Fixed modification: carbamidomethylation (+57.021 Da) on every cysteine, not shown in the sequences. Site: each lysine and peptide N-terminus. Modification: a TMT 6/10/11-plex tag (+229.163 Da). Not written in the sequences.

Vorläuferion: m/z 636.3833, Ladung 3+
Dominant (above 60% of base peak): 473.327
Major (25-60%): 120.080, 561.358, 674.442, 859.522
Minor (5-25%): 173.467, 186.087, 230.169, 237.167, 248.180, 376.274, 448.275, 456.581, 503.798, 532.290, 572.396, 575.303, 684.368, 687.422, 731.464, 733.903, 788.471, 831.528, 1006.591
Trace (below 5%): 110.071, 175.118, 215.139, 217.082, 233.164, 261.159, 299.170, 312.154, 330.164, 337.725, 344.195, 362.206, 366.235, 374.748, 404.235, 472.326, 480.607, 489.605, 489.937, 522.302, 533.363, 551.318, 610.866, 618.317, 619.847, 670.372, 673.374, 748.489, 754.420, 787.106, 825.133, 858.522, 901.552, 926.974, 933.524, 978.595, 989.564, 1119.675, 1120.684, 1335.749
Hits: {"FAIIGQFLTDVPK": "confident, 99%"}
PTMs: only the fixed ones | Elemental formula: C86[13C]8H149N17[15N]2O22 | Calculated monoisotopic mass: 1906.1334 Da | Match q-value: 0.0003 | Protein's organism: Chaetomium thermophilum
Annotated peaks:
120.08	imm. F
186.09	int(GQ)
215.14	int(LT)
217.08	int(TD)
230.17	tag ion
233.16	int(FL-CO)
237.17	y2++
261.16	int(FL)
299.17	int(IGQ)
312.15	int(DVP)
330.16	int(LTD)
344.20	int(FLT-H2O)
362.21	int(FLT)
376.27	y1
448.28	b2
473.33	y2
533.36	a3
561.36	b3
572.40	y3
674.44	b4
687.42	y4
731.46	b5
788.47	y5
831.53	a6
859.52	b6
901.55	y6
978.60	a7
989.56	b7-NH3
1006.59	b7
1119.68	b8
1120.68	b8 isotope
1335.75	b10

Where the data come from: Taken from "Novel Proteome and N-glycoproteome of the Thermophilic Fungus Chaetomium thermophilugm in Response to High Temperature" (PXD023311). Species: Thermochaetoides thermophila. Digestion was done with trypsin. MS2 spectra: HCD, acquired on Q Exactive Plus.